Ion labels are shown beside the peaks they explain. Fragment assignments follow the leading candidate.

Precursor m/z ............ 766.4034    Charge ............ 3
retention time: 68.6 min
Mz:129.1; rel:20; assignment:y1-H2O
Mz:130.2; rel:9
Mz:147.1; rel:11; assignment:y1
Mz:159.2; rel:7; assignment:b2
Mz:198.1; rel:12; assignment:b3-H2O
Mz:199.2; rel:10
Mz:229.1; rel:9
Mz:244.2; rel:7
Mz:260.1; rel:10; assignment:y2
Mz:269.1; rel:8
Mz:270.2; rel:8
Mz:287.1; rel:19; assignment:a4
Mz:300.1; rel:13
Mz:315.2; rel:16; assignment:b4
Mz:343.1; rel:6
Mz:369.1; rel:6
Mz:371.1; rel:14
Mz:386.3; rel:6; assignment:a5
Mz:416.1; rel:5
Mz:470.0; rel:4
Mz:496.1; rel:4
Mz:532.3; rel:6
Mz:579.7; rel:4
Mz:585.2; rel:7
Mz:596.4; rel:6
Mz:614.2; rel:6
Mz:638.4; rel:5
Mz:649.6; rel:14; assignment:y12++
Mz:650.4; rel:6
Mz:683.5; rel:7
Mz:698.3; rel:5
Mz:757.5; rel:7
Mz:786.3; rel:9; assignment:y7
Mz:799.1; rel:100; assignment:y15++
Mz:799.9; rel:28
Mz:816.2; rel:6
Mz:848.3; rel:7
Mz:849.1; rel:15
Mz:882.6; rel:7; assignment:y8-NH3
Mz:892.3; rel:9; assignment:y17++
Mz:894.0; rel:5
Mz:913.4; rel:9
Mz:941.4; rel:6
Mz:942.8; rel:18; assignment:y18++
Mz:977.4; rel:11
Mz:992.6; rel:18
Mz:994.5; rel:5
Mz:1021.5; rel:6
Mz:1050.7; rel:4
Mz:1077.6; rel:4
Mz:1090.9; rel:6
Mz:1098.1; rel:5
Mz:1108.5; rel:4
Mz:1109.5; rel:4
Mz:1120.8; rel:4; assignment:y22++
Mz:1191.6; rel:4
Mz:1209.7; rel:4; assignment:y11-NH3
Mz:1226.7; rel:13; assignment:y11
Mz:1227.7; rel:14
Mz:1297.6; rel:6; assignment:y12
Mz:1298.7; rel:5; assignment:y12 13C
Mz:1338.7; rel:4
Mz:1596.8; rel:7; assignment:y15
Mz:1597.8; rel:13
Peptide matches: {"GTGVVTSVPSDAPDDIAALRDLK": 0.99}
Modifications: none
Error: -1.2 ppm
Protein: Leucine--tRNA ligase, cytoplasmic (lars1.L, Q6AX83)
Species: Xenopus laevis
Residues whose order the peaks leave open: G3-V4, S7-V8, P9-D11, P13-I16, A17-D21

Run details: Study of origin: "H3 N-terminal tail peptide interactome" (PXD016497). The sample was taken from Xenopus laevis. Recorded for this sample: material: egg extract; extract: biotinylated H3.3 N-terminal tail peptide pull-down, streptavidin beads. Enzyme: trypsin. Fragmentation was carried out by HCD, with Orbitrap Fusion as the instrument. The fragment scans are low resolution (about ±0.5 m/z).